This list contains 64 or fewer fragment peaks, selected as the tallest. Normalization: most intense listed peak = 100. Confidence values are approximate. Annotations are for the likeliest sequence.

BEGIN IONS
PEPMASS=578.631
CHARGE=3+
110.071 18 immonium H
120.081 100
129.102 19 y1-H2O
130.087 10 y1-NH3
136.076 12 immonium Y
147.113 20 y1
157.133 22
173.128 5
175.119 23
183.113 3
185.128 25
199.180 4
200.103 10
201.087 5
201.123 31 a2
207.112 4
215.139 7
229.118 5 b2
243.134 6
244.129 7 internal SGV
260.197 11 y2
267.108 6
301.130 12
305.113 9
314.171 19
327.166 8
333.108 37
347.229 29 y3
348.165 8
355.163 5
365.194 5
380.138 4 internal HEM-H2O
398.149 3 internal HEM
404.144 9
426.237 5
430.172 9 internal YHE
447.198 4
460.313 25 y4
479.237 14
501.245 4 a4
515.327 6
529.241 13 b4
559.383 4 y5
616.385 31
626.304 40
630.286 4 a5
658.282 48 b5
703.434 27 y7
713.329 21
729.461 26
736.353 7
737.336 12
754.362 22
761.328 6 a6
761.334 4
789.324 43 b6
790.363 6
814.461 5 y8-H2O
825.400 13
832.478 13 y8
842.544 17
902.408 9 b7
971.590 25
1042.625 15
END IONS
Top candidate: DLYHEMIESGVISLK
Conf.: 0.99
Also possible: none close
Elemental formula: C77H124N18O25S; Calculated mass: 1732.8706 Da; Bonds covered: 11 of 14; Residues the ladder does not order: D1-L2, Y3-H4, S9-G10

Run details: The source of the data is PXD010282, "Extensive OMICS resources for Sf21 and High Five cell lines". Species in the dataset: Spodoptera frugiperda and Trichoplusia ni. Sample details: strain: Sf21; material: cells; extract: tryptic peptides, high pH reversed-phase prefractionated; method: MaxQuant Andromeda peak list, HCD FTMS. The digest was prepared with trypsin. Peaks come from MaxQuant's processed lists, in which most multiply charged fragments are given as 1+.